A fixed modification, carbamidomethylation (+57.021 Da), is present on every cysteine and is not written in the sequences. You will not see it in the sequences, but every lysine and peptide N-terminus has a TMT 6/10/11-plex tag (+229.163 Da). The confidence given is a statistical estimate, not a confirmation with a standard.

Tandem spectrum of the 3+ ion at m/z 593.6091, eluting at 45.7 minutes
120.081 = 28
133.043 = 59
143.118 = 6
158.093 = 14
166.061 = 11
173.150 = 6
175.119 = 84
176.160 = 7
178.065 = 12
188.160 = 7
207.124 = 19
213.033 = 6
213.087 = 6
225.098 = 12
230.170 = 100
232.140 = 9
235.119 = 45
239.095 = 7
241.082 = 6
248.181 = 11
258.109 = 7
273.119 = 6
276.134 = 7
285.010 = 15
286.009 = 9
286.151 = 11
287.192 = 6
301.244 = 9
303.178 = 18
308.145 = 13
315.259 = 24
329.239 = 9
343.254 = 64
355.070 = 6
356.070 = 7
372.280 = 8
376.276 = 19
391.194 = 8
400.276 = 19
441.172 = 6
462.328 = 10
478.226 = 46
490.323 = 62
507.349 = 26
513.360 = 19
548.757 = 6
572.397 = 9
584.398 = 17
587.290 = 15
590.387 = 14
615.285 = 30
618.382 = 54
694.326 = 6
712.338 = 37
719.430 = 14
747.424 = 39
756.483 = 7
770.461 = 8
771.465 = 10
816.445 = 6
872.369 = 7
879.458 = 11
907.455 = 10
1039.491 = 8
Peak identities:
| m/z | ion |
|---|---|
| 175.12 | y1 +R |
| 391.19 | y3 +TD |
| 478.23 | y4 +S |
| 615.29 | y5 +H |
| 308.15 | y5^2 |
| 712.34 | y6 +P |
| 872.37 | y7 +C |
| 343.25 | b1 +L |
| 490.32 | b2 +F |
| 618.38 | b3 +Q |
| 747.42 | b4 +E |
| 907.46 | b5 +C |
| 158.09 | y1-17 |
| 273.12 | y2-17 |
| 694.33 | y6-18 |
| 315.26 | a1 |
| 462.33 | a2 |
| 590.39 | a3 |
| 719.43 | a4 |
| 879.46 | a5 |
| 207.12 | PH-28 internal |
| 225.10 | HS internal |
| 235.12 | PH internal |
| 258.11 | QE internal |
| 276.13 | FQ internal |
| 441.17 | HSTD internal |
| 120.08 | imm F |
| 133.04 | imm C(cam) |
| 230.17 | tag ion |
Possible peptides:
1. LFQECCPHSTDR (99%)
Modified residues: only the fixed ones | Cleavages seen: 10 of 11 | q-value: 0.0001 | Protein: Heterogeneous nuclear ribonucleoprotein K (Hnrnpk, P61979)

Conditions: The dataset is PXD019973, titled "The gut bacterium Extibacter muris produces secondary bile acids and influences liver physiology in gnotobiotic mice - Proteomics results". Source organism: Mus musculus. Experimental condition: material: liver. Protein cleavage by trypsin. The measurements were made on Q Exactive HF.